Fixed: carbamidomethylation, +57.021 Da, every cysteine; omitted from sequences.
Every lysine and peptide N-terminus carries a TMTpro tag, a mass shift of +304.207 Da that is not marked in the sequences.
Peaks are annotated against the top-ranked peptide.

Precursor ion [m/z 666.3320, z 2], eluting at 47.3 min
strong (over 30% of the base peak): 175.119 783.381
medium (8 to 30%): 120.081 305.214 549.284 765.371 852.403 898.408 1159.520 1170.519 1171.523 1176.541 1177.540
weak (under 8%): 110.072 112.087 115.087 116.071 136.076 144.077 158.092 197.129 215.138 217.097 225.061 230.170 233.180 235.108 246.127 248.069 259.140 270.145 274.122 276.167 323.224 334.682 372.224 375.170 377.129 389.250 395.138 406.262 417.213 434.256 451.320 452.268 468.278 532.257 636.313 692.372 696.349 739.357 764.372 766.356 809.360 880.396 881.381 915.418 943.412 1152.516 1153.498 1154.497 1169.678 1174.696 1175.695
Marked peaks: 175.12 -> y1, 276.17 -> y2, 389.25 -> y3, 636.31 -> y5, 898.41 -> y7, 434.26 -> b1, 549.28 -> b2, 696.35 -> b3, 783.38 -> b4, 943.41 -> b5, 158.09 -> y1-NH3, 259.14 -> y2-NH3, 372.22 -> y3-NH3, 880.40 -> y7-H2O, 881.38 -> y7-NH3, 532.26 -> b2-NH3, 765.37 -> b4-H2O, 766.36 -> b4-NH3, 406.26 -> a1, 915.42 -> a5, 197.13 -> internal LT-H2O, 215.14 -> internal LT, 217.10 -> internal FS-H2O, 235.11 -> internal FS, 246.13 -> internal CL-CO, 248.07 -> internal SC, 274.12 -> internal CL, 375.17 -> internal CLT, 377.13 -> internal FSC-H2O, 395.14 -> internal FSC, 112.09 -> immonium R-NH3, 120.08 -> immonium F, 305.21 -> tag ion
Sequences that fit: {"EN[Deamidated]FSCLTR": "very strong"}
PTMs: deamidation on N2 | Molecular formula: C50[13C]7H91N13[15N]2O19S | Calculated monoisotopic mass: 1330.6512 Da | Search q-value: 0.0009 | Stretches of unproven order: none

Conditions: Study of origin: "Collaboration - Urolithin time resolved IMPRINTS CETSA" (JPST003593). The sample comes from Homo sapiens. Sample conditions: strain: HEK293; material: cells; fraction: 8. Proteolytic enzyme: trypsin. MS2 spectra: HCD, acquired on Q Exactive.